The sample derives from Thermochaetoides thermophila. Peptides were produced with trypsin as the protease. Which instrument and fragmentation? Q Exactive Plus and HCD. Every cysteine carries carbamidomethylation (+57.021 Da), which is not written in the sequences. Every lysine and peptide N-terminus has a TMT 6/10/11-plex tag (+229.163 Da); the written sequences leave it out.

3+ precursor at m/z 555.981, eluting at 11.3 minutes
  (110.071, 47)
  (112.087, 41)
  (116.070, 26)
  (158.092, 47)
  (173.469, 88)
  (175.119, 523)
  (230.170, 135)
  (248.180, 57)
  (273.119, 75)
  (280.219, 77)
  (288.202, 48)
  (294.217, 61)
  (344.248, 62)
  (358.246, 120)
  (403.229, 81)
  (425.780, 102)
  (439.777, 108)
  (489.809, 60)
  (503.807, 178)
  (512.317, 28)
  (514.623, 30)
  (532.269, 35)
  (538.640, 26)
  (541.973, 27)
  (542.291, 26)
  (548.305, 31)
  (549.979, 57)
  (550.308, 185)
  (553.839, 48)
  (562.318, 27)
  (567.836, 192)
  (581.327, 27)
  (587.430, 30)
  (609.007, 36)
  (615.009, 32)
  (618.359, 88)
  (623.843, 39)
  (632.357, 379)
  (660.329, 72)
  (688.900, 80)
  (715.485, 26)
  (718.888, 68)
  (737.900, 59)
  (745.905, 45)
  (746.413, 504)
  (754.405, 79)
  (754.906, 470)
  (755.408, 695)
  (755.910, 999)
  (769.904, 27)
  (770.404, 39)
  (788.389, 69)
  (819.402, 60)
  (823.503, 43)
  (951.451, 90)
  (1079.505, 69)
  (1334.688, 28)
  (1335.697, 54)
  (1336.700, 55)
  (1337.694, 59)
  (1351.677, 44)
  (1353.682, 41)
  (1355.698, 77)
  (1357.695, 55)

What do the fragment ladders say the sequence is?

Precursor: m/z 555.981; charge: 3+; neutral mass: 1664.921 Da.

y series, read from the C-terminus, beginning at water plus a proton (19.018):
y1 175.119: +156.101 = R
y3 403.229: +228.110 = possibly D + L/I, or E + V, or M + P
y4 532.269: +129.040 = E
y5 660.329: +128.060 = Q
y6 788.389: +128.060 = Q
y7 951.451: +163.062 = Y
y8 1079.505: +128.054 = Q
Interval from the last y ion to the full peptide (MH+): 586.42 = K(+229.16) with the terminal +229.16

The b ions, taken from the N-terminus, build up from a proton (1.007):
b1 587.430: +586.423 = K(+229.16) with the terminal +229.16
b2 715.485: +128.055 = Q

So far the sequence reads KQYQQE<gap 228.110>R, with masses in place of the unread parts.

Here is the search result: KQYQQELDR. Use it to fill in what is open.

LD weighs 228.111, for the gap of 228.110.
Calculated mass 1664.925 Da; observed 1664.921 Da.

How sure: almost certain
Peak assignments: 112.087 imm R-NH3; 158.092 y1-NH3; 175.119 y1; 230.170 tag ion; 273.119 y2-NH3; 294.217 b1++; 358.246 b2++; 403.229 y3; 439.777 b3++; 503.807 b4++; 532.269 y4; 549.979 precursor-H2O+++; 550.308 precursor-NH3+++; 567.836 b5++; 587.430 b1; 623.843 b6-NH3++; 632.357 b6++; 660.329 y5; 688.900 b7++; 715.485 b2; 737.900 b8-NH3++; 746.413 b8++; 788.389 y6; 951.451 y7; 1079.505 y8